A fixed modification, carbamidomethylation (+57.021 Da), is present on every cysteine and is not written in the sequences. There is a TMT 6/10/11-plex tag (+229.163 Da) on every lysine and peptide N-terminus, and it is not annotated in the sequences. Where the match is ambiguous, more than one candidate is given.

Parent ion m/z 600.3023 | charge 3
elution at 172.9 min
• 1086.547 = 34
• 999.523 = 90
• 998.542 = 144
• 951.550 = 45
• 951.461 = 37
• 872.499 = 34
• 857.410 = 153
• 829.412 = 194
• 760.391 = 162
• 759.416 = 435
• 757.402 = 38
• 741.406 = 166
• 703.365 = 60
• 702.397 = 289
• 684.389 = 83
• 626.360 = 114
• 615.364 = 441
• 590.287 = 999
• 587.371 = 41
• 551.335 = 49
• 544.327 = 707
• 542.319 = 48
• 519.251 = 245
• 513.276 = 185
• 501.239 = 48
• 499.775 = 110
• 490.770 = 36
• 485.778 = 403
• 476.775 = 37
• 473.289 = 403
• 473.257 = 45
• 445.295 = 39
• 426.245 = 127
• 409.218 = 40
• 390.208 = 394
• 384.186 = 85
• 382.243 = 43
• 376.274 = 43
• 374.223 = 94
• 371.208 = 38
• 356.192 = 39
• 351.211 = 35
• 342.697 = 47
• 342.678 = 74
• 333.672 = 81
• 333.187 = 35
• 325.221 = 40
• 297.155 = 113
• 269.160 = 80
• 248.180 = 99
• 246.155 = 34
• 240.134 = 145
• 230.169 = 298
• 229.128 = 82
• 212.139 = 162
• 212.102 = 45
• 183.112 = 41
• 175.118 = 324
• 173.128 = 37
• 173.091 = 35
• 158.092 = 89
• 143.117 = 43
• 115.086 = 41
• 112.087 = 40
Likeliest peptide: GSVAASGLS[Phospho]GIAEGSAR (prob. 99%)
Modifications: phosphorylation on S9 | Molecular formula: C68[13C]4H125N21[15N]O29P | Calculated mass: 1797.8825 Da | Share of listed intensity explained: 68% | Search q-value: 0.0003 | Protein match: Cilia- and flagella-associated protein 69 ARM repeats domain-containing protein (CHLRE_03g168200v5, A0A2K3DWV9) | Location: 378-394 | Taxon: Chlamydomonas reinhardtii
Peak labels:
175.118,y1 +R
246.155,y2 +A
333.187,y3 +S
390.208,y4 +G
519.251,y5 +E
590.287,y6 +A
703.365,y7 +I
760.391,y8 +G
374.223,b2 +GS
473.289,b3 +V
544.327,b4 +A
615.364,b5 +A
702.397,b6 +S
759.416,b7 +G
872.499,b8 +L
158.092,y1-NH3
229.128,y2-NH3
501.239,y5-H2O
829.412,y9-H3PO4
999.523,y11-H3PO4
1086.547,y12-H3PO4
684.389,b6-H2O
741.406,b7-H2O
998.542,b10-H3PO4
445.295,a3
587.371,a5
112.087,Imm-R-NH3
230.169,cleaved tag

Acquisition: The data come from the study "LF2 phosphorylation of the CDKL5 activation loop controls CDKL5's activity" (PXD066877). Sample origin: Chlamydomonas reinhardtii. Sample details: method: TMT 6-plex, Q Exactive Plus. Protein digestion was performed with trypsin. Fragmentation | HCD.